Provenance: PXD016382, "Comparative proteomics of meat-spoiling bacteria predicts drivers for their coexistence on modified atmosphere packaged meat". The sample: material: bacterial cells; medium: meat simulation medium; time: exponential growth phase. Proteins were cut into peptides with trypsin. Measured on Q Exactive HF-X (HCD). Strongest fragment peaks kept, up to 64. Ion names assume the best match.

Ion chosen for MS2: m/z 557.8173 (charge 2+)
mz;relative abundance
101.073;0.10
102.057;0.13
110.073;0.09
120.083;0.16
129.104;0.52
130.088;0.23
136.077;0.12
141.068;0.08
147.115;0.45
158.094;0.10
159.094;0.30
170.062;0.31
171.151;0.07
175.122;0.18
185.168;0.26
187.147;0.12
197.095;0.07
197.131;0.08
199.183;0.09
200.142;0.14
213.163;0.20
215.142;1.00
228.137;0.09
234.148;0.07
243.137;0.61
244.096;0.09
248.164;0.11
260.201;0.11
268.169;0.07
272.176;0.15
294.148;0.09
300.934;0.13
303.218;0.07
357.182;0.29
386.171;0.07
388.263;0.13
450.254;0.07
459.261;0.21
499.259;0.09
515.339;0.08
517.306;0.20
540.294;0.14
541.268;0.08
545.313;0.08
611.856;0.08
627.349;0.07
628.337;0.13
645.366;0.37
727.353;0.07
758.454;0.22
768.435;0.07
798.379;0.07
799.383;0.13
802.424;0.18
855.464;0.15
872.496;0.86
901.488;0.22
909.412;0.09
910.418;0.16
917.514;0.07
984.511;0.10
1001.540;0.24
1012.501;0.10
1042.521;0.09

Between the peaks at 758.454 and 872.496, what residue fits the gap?
That is a gap of 114.042, so it matches asparagine (N) (residue mass 114.043).

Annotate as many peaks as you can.
y1: 147.115
y2: 260.201
y3: 388.263
y4: 517.306
y5: 645.366
y6: 758.454
y7: 872.496
y8: 1001.540
b2: 243.137
b3: 357.182
y1-H2O: 129.104
y1-NH3: 130.088
y5-H2O: 627.349
y5-NH3: 628.337
y7-NH3: 855.464
y8-NH3: 984.511
a2: 215.142
internal-NL-CO: 200.142
internal-NL: 228.137
internal-EN: 244.096
internal-QEQ: 386.171
internal-LQEQ: 499.259
imm Q: 101.073
imm E: 102.057

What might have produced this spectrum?
LENLQEQIK
How sure: 99%

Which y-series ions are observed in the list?
y1, y2, y3, y4, y5, y6, y7 and y8.

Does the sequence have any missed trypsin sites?
Zero missed sites.

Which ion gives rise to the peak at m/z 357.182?
The annotation at m/z 357.182 is b3, which stands for the first 3 residues (LEN), charge 1+.

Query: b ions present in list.
b2 and b3.